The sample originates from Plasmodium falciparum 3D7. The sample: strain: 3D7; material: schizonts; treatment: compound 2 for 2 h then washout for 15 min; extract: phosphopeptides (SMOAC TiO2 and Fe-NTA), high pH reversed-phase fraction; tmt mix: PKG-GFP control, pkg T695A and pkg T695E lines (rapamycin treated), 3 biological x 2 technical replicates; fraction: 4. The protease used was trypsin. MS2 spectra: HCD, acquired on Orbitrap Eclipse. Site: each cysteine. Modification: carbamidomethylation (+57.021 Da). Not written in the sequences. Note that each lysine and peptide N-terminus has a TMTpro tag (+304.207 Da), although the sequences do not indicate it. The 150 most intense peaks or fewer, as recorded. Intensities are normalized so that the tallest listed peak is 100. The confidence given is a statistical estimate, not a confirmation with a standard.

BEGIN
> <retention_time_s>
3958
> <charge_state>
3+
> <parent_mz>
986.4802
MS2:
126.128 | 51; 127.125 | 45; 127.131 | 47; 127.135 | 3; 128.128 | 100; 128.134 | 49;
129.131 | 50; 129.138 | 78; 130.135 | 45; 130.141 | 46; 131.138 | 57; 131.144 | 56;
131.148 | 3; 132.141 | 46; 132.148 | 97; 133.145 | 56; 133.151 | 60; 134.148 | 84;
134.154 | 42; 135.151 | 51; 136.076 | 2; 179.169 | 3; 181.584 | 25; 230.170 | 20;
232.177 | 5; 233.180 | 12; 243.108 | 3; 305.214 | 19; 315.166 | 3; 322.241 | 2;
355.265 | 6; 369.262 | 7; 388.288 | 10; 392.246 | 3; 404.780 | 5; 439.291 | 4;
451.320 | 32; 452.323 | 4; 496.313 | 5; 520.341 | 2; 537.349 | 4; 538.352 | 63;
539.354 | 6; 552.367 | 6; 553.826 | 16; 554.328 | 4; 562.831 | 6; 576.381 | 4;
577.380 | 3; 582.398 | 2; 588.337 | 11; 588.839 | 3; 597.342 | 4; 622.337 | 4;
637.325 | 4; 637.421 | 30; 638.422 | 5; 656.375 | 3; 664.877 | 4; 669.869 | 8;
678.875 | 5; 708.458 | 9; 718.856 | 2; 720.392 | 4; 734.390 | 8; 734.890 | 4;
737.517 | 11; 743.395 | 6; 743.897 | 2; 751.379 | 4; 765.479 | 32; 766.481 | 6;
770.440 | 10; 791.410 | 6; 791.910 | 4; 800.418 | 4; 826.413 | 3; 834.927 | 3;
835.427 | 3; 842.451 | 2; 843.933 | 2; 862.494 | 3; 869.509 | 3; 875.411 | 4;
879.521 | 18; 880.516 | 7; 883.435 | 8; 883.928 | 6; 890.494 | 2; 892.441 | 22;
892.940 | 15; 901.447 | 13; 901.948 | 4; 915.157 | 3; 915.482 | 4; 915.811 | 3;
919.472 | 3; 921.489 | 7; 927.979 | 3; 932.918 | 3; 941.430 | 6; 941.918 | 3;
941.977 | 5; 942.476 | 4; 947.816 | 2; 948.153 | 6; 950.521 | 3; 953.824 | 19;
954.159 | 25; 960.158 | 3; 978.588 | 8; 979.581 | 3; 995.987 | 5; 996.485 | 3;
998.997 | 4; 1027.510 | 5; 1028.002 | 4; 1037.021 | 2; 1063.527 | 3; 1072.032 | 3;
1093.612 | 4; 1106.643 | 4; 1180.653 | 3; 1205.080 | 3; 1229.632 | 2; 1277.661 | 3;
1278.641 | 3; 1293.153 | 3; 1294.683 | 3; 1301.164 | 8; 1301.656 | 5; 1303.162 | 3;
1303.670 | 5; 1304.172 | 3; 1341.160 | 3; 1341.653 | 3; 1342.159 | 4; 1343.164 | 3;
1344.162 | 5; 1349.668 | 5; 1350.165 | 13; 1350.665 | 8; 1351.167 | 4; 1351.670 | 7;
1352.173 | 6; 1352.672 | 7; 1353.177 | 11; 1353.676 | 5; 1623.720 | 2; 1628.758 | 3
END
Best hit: KAS(+79.97)NDS(+79.97)YENSDVNGAVSK (0.60); alternatively KAS(+79.97)NDSY(+79.97)ENSDVNGAVSK (0.20); alternatively KAS(+79.97)NDSYENS(+79.97)DVNGAVSK (0.20)
Positional isomers that this scan does not fully resolve.
Protein: DnaJ protein, putative (PF3D7_0823800, Q8IB72)
Position in protein: 4-21
Species: Plasmodium falciparum
What each peak is (best match): tag reporter at 126.128, tag reporter at 127.125, tag reporter at 127.131, tag reporter at 127.135, tag reporter at 128.128, tag reporter at 128.134, tag reporter at 129.131, tag reporter at 129.138, tag reporter at 130.135, tag reporter at 130.141, tag reporter at 131.138, tag reporter at 131.144, tag reporter at 131.148, tag reporter at 132.141, tag reporter at 132.148, tag reporter at 133.145, tag reporter at 133.151, tag reporter at 134.148, tag reporter at 134.154, tag reporter at 135.151, immonium Y at 136.076, NGA internal at 243.108, intact tag at 305.214, GAVS internal at 315.166, b1++ at 369.262, b2++ at 404.780, b3-H3PO4++ at 439.291, y1 at 451.320, y1 isotope at 452.323, b4-H3PO4++ at 496.313, y2-H2O at 520.341, y2 at 538.352, y2 isotope at 539.354, b5-H3PO4++ at 553.826, b5-H3PO4++ isotope at 554.328, b6-H3PO4++ at 637.325, y3 at 637.421, y3 isotope at 638.422, y4 at 708.458, b7-H3PO4++ at 718.856, b1 at 737.517, y5 at 765.479, y5 isotope at 766.481, y6-NH3 at 862.494, y6 at 879.521, b11-H3PO4++ at 941.430, precursor-H3PO4+++ at 953.824, precursor-H3PO4+++ isotope at 954.159, y7 at 978.588, y8 at 1093.612, b5-H3PO4 at 1106.643, y9 at 1180.653, y10-NH3 at 1277.661, y10 at 1294.683